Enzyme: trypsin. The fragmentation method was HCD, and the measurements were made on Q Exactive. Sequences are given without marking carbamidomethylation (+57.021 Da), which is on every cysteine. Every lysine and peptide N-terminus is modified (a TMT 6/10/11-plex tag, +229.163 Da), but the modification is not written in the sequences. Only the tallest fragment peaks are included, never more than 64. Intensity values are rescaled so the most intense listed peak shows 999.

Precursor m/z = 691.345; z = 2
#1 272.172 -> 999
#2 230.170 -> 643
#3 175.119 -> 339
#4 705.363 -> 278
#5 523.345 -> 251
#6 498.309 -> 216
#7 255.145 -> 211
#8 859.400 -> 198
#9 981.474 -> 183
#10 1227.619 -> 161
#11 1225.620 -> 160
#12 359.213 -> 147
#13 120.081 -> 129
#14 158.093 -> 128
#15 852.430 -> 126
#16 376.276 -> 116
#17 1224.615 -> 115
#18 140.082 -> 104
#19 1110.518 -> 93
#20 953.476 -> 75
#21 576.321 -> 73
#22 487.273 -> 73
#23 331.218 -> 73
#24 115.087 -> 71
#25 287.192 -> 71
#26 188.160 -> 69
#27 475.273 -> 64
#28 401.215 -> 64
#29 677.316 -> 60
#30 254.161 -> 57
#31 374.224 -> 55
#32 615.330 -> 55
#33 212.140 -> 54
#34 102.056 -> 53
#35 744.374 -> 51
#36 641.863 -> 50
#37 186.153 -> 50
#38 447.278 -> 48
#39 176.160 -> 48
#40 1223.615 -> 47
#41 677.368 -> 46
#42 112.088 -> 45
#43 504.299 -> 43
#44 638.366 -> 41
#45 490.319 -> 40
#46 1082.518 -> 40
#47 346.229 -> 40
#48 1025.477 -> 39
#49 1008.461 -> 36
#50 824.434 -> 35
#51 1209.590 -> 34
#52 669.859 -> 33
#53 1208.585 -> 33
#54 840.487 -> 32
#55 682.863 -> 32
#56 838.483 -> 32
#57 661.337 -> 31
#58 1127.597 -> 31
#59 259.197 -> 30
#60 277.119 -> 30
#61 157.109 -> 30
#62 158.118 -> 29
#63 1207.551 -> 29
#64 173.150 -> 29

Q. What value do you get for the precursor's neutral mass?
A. Applying (m/z − 1.00728) × 2 yields 1380.675 Da.

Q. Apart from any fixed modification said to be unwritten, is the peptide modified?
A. No reportable modification.

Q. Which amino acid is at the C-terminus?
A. That is arginine (R).

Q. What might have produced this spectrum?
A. GSTTEFEEPR (99%)

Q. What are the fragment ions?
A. 102.056 (imm(E)), 112.088 (imm(R-NH3)), 120.081 (imm(F)), 157.109 (y1-H2O), 158.093 (y1-NH3), 175.119 (y1), 230.170 (intact tag), 254.161 (y2-H2O), 255.145 (y2-NH3), 259.197 (a1), 272.172 (y2), 277.119 (internal EF), 287.192 (b1), 346.229 (a2), 374.224 (b2), 401.215 (y3), 447.278 (a3), 475.273 (b3), 576.321 (b4), 677.368 (a5), 705.363 (b5), 824.434 (a6), 852.430 (b6), 953.476 (a7), 981.474 (b7), 1008.461 (y8), 1082.518 (a8), 1110.518 (b8)

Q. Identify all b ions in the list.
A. b1, b2, b3, b4, b5, b6, b7 and b8.

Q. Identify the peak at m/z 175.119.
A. The identity of the m/z 175.119 peak is y1: the last residue (R), charge 1+.

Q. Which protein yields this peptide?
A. Alpha-2-macroglobulin receptor-associated protein (Lrpap1, P55302), residues 250 to 259.

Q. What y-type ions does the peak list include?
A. y1, y2, y3 and y8.